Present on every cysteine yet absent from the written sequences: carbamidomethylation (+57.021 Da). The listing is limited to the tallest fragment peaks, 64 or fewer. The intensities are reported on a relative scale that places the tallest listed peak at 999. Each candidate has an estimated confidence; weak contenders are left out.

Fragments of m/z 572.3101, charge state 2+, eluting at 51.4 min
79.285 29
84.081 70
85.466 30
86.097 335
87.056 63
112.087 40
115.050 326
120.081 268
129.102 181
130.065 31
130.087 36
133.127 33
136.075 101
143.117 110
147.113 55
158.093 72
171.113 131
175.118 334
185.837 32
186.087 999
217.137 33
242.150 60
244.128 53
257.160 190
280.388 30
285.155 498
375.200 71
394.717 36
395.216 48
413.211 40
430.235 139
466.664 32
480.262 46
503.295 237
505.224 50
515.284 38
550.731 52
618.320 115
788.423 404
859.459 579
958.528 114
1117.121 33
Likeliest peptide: [+43.0058]-AAVAGLDKAER
Confidence: 99%
Precursor error: +1.1 ppm
Intensity explained: 82%
Measured neutral mass: 1142.606 Da
Order not fixed by the main ion series: A9-E10
Fragment annotation: b2+ 186.087, y8+ 859.459, b3+ 285.155, y7+ 788.423, imm. L/I 86.097, y1+ 175.118, b1+ 115.050, y4+ 503.295, a3+ 257.160, y8++ 430.235, internal AV 171.113, y5+ 618.320, y9+ 958.528, internal AV-CO 143.117, a2+ 158.093, y3+ 375.200, imm. K-NH3 84.081, a1+ 87.056, internal AVA 242.150, internal DK 244.128, imm. R-NH3 112.087, b5+ 413.211, y10++ 515.284, y7++ 394.717

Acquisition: The sample originates from Homo sapiens. Sample details: material: cultured cells; fraction: HILIC fraction 12. Digested with trypsin. Fragmentation = HCD.